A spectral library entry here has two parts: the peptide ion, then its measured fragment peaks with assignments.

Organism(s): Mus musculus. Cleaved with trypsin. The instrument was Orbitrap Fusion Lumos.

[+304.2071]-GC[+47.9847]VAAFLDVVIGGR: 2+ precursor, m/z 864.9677
120.081 41 imm F
136.075 26
148.874 9
159.091 9
175.119 13 y1
197.128 7
201.123 9
230.170 22
283.145 13
289.162 10 y3
305.214 27 intact tag
311.139 13
323.225 8
362.236 24 b1
388.288 9
402.246 9 y4
404.282 9
405.278 100
418.298 15
431.257 21
451.320 70
502.331 10
513.230 26 b2
522.357 8
530.326 46
548.374 33
564.404 11
584.303 9 a3
600.383 30 y6
612.298 10 b3
683.336 7 b4
715.410 9 y7
746.402 9
764.413 10
768.421 7
828.494 10 y8
975.561 24 y9
1046.599 24 y10
1117.637 57 y11
1216.704 32 y12
P(correct): 0.90

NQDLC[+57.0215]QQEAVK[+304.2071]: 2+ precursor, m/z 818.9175
175.119 6
178.064 7
181.061 6
201.123 6
209.056 11
226.082 34 b2-NH3
230.170 22
240.098 13
243.109 54 b2
244.093 9 internal QD
272.070 6
274.122 6 internal LC[+57.0215]
282.072 7
289.096 19 internal C[+57.0215]Q
305.214 14 intact tag
323.098 20
324.082 25
339.166 7
341.109 31 b3-NH3
357.177 5 internal QDL
358.136 72 b3
367.158 6
369.140 6
388.288 8
400.128 5
409.172 5
417.155 8 internal C[+57.0215]QQ
436.182 6
451.320 100 y1
471.219 9 b4
550.388 40 y2
621.425 43 y3
732.457 9 y4-H2O
750.467 28 y4
861.499 15 y5-NH3
878.526 13 y5
989.558 7 y6-NH3
1006.584 8 y6
1166.615 6 y7
1635.885 7
P(correct): 0.99